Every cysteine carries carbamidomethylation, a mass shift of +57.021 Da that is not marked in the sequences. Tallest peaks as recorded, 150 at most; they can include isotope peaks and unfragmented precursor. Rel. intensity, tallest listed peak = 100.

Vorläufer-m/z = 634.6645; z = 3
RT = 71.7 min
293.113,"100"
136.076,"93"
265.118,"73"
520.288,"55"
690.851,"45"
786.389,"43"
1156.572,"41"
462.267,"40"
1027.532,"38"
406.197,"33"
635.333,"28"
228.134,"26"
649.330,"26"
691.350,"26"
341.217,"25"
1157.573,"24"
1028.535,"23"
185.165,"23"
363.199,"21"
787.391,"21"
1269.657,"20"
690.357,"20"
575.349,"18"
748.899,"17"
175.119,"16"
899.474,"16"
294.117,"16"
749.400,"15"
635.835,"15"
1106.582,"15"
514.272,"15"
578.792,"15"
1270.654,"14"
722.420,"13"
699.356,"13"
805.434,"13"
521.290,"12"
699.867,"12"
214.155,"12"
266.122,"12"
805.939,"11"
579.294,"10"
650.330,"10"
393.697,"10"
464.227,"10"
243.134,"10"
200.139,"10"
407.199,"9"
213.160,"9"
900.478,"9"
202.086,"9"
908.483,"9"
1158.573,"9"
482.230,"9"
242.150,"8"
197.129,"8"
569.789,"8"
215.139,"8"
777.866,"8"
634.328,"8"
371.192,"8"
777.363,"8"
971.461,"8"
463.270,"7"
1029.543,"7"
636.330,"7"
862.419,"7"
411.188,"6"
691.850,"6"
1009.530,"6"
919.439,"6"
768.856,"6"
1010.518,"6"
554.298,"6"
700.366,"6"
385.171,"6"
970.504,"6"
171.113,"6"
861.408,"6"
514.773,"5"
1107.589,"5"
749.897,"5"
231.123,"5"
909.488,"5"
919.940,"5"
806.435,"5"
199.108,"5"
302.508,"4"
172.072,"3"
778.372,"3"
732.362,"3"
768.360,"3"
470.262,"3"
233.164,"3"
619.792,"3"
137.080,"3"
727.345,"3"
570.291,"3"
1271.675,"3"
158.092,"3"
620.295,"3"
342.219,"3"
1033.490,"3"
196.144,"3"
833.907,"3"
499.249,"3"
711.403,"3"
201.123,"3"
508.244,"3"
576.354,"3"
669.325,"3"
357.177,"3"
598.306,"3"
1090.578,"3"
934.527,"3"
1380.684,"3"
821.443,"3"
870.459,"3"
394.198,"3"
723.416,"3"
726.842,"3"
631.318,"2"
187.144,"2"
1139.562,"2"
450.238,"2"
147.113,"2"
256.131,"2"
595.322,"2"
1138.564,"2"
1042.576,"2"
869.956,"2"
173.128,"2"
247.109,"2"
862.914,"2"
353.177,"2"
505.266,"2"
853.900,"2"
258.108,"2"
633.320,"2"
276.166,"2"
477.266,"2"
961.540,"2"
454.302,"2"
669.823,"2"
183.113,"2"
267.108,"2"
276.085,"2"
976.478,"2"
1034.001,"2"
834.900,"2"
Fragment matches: 175.119 (y(1)+), 520.288 (y(4)+), 649.330 (y(5)+), 786.389 (y(6)+), 393.697 (y(6)++), 899.474 (y(7)+), 450.238 (y(7)++), 970.504 (y(8)+), 1027.532 (y(9)+), 514.272 (y(9)++), 1156.572 (y(10)+), 578.792 (y(10)++), 1269.657 (y(11)+), 699.356 (y(12)++), 748.899 (y(13)++), 805.434 (y(14)++), 869.956 (y(15)++), 293.113 (b(2)+), 406.197 (b(3)+), 505.266 (b(4)+), 158.092 (y(1)-NH3+), 631.318 (y(5)-H2O+), 1009.530 (y(9)-H2O+), 1138.564 (y(10)-H2O+), 569.789 (y(10)-H2O++), 1380.684 (y(12)-NH3+), 690.357 (y(12)-H2O++), 690.851 (y(12)-NH3++), 265.118 (a(2)+), 171.113 (internal-PT-CO), 185.165 (internal-LV-CO), 199.108 (internal-PT), 200.139 (internal-VQ-CO), 213.160 (internal-LV), 214.155 (internal-QI-CO), 215.139 (internal-EL-CO), 228.134 (internal-VQ), 242.150 (internal-QI), 243.134 (internal-EL), 258.108 (internal-EGA), 267.108 (internal-HE), 341.217 (internal-LVQ), 371.192 (internal-QIE), 454.302 (internal-LVQI), 470.262 (internal-ELVQ), 136.076 (imm Y), 137.080 (imm Y iso1), 266.122 (a(2)+ iso1), 294.117 (b(2)+ iso1), 342.219 (internal-LVQ iso1), 394.198 (y(6)++ iso1), 407.199 (b(3)+ iso1), 514.773 (y(9)++ iso1), 521.290 (y(4)+ iso1), 570.291 (y(10)-H2O++ iso1), 579.294 (y(10)++ iso1), 650.330 (y(5)+ iso1), 691.350 (y(12)-NH3++ iso1), 691.850 (y(12)-NH3++ iso2), 749.400 (y(13)++ iso1), 749.897 (y(13)++ iso2), 787.391 (y(6)+ iso1), 805.939 (y(14)++ iso1), 806.435 (y(14)++ iso2), 870.459 (y(15)++ iso1), 900.478 (y(7)+ iso1), 1028.535 (y(9)+ iso1), 1029.543 (y(9)+ iso2), 1139.562 (y(10)-H2O+ iso1), 1157.573 (y(10)+ iso1), 1158.573 (y(10)+ iso2), 1270.654 (y(11)+ iso1)
Match: YELVQIEGAIHEPTFR
Assignment confidence: 99%
Formula: C87H132N22O26; Theoretical neutral mass: 1900.9683 Da; Error: +1.8 ppm; Share of listed intensity explained: 72%; Cleavages seen: 13 of 15; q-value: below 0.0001

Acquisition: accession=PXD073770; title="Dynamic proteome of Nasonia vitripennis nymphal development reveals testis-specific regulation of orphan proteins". The origin of the sample is Nasonia vitripennis. Digested with trypsin. The spectra were recorded on Q Exactive HF.